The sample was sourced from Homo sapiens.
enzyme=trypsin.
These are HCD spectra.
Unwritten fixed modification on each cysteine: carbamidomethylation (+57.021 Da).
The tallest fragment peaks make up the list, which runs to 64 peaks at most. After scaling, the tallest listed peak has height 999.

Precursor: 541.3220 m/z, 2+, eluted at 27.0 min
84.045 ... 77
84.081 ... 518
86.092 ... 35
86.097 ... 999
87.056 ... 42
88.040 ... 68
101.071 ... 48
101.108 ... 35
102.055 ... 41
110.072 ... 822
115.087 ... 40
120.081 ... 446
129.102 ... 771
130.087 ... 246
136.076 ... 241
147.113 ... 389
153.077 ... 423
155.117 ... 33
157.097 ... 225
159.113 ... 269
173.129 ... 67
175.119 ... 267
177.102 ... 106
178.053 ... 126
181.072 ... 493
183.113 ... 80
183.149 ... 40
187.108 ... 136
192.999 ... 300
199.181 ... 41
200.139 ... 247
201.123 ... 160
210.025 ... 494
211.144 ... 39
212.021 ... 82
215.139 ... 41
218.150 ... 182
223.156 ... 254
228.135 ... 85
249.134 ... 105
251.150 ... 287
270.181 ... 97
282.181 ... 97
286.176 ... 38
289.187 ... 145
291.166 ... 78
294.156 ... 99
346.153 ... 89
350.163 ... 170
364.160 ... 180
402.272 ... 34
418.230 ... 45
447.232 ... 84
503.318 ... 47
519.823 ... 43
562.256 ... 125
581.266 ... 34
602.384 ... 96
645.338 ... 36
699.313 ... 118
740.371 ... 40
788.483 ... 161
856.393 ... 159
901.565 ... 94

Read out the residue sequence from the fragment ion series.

The 2+ precursor ion, m/z 541.3220, has neutral mass 1080.629 Da.

y ladder as read from the C-terminus, with water plus a proton (19.018) as the base:
y1 147.113: +128.095 = K
y2 218.150: +71.037 = A
y3 289.187: +71.037 = A
y4 402.272: +113.085 = L/I
y5 503.318: +101.046 = T
y6 602.384: +99.066 = V
y ion 788.483: +186.099 = a gap (could be W, or S + V, in either order)
y ion 901.565: +113.082 = L/I
Subtract the last y ion from the whole peptide (MH+): 180.07 = H with the terminal +43.01

Beginning at a proton (1.007), read the b ions from the N-terminus:
b1 181.072: +180.065 = H with the terminal +43.01
b2 294.156: +113.084 = L/I

So far the sequence reads [Carbamyl]-HL[gap 186.099]VTLAAK, with masses in place of the unread parts. L is written for L/I.

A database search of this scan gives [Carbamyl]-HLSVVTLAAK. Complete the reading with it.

- SV: calculated 186.100, observed 186.099
Total: 1080.629 Da calculated, 1080.629 Da from the precursor.

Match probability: 0.99
Peak assignments:
  84.081 K-NH3 immonium
  86.097 L/I immonium
  101.108 K immonium
  110.072 H immonium
  129.102 y1-H2O
  130.087 y1-NH3
  147.113 y1
  153.077 a1
  181.072 b1
  200.139 y2-H2O
  201.123 y2-NH3
  218.150 y2
  286.176 SVV internal
  289.187 y3
  294.156 b2
  402.272 y4
  503.318 y5
  602.384 y6
  788.483 y8
  901.565 y9